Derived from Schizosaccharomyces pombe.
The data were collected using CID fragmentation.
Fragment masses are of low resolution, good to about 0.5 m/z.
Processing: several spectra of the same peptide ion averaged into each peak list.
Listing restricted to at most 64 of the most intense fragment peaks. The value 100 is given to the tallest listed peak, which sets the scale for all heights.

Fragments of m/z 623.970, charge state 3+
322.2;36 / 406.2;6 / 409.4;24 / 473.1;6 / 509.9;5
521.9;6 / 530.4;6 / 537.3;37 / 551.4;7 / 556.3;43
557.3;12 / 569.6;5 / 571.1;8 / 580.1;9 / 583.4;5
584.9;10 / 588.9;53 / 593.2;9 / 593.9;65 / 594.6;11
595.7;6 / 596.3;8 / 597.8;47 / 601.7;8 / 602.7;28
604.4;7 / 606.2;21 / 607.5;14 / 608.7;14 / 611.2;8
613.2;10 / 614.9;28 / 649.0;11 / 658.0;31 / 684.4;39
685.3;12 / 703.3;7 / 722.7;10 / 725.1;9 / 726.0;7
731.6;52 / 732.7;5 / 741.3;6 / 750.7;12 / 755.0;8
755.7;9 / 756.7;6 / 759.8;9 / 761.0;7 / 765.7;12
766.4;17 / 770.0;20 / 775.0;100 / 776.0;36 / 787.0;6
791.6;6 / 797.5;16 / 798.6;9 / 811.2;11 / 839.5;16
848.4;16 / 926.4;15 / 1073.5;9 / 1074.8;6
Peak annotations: 322.2 = y2, 406.2 = b7²⁺, 530.4 = y8²⁺, 537.3 = b9²⁺, 556.3 = y4, 557.3 = y4 iso1, 580.1 = y9²⁺, 584.9 = b10-H2O²⁺, 593.9 = b10²⁺, 608.7 = y10²⁺, 649.0 = b11-H2O²⁺, 658.0 = b11²⁺, 684.4 = y5, 685.3 = y5 iso1, 731.6 = b12²⁺, 775.0 = b13²⁺, 797.5 = y6, 798.6 = y6 iso1, 839.5 = b14-H2O²⁺, 848.4 = b14²⁺, 926.4 = b8, 1073.5 = b9
Candidate peptides: {"HLQM(ox)EGVDFLQFSFR": "99%"}
PTMs: oxidation on M4; Chemical formula: C85H124N22O24S; Monoisotopic mass: 1868.8880 Da; Bonds covered: 10 of 14; Protein match: GTPase-activating protein gyp1 (gyp1, O59737); Residues the ladder does not order: H1-E5